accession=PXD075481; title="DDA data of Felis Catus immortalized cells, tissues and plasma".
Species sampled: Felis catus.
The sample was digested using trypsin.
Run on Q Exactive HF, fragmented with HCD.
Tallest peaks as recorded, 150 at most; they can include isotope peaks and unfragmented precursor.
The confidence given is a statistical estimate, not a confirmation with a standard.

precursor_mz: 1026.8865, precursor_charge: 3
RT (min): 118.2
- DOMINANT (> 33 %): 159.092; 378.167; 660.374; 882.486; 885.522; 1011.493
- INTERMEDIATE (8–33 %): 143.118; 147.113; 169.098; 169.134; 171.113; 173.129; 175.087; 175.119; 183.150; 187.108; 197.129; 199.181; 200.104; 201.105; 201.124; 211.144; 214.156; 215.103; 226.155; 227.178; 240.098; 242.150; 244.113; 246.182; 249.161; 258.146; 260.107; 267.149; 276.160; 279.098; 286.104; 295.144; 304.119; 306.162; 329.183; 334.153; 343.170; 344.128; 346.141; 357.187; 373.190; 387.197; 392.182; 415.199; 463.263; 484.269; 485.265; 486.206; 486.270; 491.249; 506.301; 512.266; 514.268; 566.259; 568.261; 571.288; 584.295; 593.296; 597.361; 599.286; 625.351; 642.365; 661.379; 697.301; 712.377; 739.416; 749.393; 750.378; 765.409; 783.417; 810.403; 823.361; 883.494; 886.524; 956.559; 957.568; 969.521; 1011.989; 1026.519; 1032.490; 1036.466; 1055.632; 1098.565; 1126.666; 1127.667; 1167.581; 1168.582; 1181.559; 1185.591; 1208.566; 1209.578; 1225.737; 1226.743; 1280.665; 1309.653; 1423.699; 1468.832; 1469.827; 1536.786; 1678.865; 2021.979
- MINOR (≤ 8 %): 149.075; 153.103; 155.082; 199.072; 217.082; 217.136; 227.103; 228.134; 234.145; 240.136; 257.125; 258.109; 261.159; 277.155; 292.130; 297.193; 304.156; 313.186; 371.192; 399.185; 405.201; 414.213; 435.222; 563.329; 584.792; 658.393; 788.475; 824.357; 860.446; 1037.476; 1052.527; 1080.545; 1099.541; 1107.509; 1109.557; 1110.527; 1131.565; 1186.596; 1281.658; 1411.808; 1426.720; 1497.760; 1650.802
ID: LFNHLSAVSESIQALGWVAVAPKPGPYVK - 99%
Mods: none
Precursor mass error: -10.6 ppm
Intensity explained: 44%
Bonds covered: 24 of 28
Species: Felis catus
Stretches of unproven order: L1-F2, N3-H4, I12-Q13, P26-Y27
Assigned peaks:
- y1 +K, 147.113
- y2 +V, 246.182
- y4 +PY, 506.301
- y5 +G, 563.329
- y6 +P, 660.374
- y7 +K, 788.475
- y8 +P, 885.522
- y9 +A, 956.559
- y10 +V, 1055.632
- y11 +A, 1126.666
- y12 +V, 1225.737
- y13 +W, 1411.808
- y14 +G, 1468.832
- b2 +LF, 261.159
- b4 +NH, 512.266
- b5 +L, 625.351
- b6 +S, 712.377
- b7 +A, 783.417
- b8 +V, 882.486
- b9 +S, 969.521
- b9++, 485.265
- b10 +E, 1098.565
- b11 +S, 1185.591
- b11++, 593.296
- b13 +IQ, 1426.720
- b14 +A, 1497.760
- b14++, 749.393
- b3-H2O, 357.187
- b7-H2O, 765.409
- b10-H2O, 1080.545
- b11-H2O, 1167.581
- b11-H2O++, 584.295
- b12-H2O, 1280.665
- a4, 484.269
- internal-SAV-H2O, 240.136
- internal-ALG, 242.150
- internal-SAV, 258.146
- internal-APK, 297.193
- internal-IQA, 313.186
- internal-SIQ, 329.183
- internal-GWVA, 414.213
- internal-PGPY, 415.199
- internal-PGPYV, 514.268
- imm(W), 159.092
- b11-H2O++ iso1, 584.792
- y6 iso1, 661.379
- b8 iso1, 883.494
- y8 iso1, 886.524
- y9 iso1, 957.568
- y11 iso1, 1127.667
- b11-H2O iso1, 1168.582
- b11 iso1, 1186.596
- y12 iso1, 1226.743
- b12-H2O iso1, 1281.658
- y14 iso1, 1469.827
Likely interfering peptide: VDYIMQLPVPMDAALNKEELLEYEEK (3+), giving b2 215.103, b3 378.167, y3 405.201, b4 491.249, y4 568.261, y9 1181.559, y10 1309.653, y11 1423.699, y12 1536.786, y14 1678.865, y17 2021.979